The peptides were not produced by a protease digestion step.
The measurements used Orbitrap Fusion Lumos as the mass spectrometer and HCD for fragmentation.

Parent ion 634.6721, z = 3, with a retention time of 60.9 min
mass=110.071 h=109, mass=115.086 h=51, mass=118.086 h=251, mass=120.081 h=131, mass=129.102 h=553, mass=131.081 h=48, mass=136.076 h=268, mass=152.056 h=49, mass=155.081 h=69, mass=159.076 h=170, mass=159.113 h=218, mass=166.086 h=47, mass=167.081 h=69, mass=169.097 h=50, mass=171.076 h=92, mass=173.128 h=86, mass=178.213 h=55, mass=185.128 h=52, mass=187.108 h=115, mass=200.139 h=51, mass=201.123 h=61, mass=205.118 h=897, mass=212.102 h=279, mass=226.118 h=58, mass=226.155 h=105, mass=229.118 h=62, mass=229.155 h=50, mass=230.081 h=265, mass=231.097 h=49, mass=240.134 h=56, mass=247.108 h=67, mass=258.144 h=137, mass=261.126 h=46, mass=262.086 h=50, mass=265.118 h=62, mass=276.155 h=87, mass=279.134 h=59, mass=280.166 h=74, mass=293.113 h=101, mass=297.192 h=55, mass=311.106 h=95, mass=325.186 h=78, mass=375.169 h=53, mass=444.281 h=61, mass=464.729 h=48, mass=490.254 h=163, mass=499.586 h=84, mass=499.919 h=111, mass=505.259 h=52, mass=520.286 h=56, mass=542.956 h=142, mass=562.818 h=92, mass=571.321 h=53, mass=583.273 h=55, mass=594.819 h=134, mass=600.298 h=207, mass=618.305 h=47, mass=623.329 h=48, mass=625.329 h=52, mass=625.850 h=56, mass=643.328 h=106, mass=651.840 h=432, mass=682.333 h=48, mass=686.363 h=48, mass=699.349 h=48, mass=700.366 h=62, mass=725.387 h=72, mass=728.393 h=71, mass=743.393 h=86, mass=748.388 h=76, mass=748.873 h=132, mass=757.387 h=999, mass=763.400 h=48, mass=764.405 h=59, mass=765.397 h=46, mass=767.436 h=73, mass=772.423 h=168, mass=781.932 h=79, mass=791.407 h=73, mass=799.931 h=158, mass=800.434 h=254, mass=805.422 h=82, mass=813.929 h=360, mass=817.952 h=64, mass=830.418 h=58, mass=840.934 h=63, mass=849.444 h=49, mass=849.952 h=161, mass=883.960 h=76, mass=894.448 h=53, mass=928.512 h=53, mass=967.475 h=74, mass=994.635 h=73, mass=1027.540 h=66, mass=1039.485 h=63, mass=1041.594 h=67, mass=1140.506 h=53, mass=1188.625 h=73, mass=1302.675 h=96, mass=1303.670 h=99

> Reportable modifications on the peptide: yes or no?
Yes. Modification list: oxidation on M10.

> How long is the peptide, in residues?
A total of 17 residues.

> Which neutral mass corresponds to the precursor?
Applying (m/z − 1.00728) × 3 yields 1900.994 Da.

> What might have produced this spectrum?
KEENVKTVLM[Oxidation]NPNIASV - near certain

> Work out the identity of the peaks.
  118.086 y1
  205.118 y2
  276.155 y3
  258.144 b2
  600.298 b5
  728.393 b6
  928.512 b8
  1041.594 b9
  1188.625 b10
  594.819 b10²⁺
  1302.675 b11
  651.840 b11²⁺
  700.366 b12²⁺
  757.387 b13²⁺
  813.929 b14²⁺
  849.444 b15²⁺
  187.108 y2-H2O
  240.134 b2-H2O
  583.273 b5-NH3
  643.328 b11-NH3²⁺
  748.388 b13-H2O²⁺
  748.873 b13-NH3²⁺
  805.422 b14-NH3²⁺
  840.934 b15-NH3²⁺
  883.960 b16-H2O²⁺
  131.081 int AS-CO
  159.076 int AS
  173.128 int TV-CO
  185.128 int IA
  201.123 int TV
  212.102 int NP
  261.126 int LM[Oxidation]
  262.086 int M[Oxidation]N
  325.186 int PNI
  375.169 int LM[Oxidation]N
  1303.670 b11+i

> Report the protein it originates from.
Carbamoyl-phosphate synthase [ammonia], mitochondrial (CPS1, P31327), residues 453 to 469.

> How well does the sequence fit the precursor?
The theoretical m/z is 634.6715, which gives an error of +0.9 ppm.

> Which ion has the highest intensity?
m/z 757.387, ion b13²⁺, the first 13 residues (KEENVKTVLMNPN), charge 2+.

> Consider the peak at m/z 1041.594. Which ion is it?
What appears at m/z 1041.594 is b9, namely the first 9 residues (KEENVKTVL), charge 1+.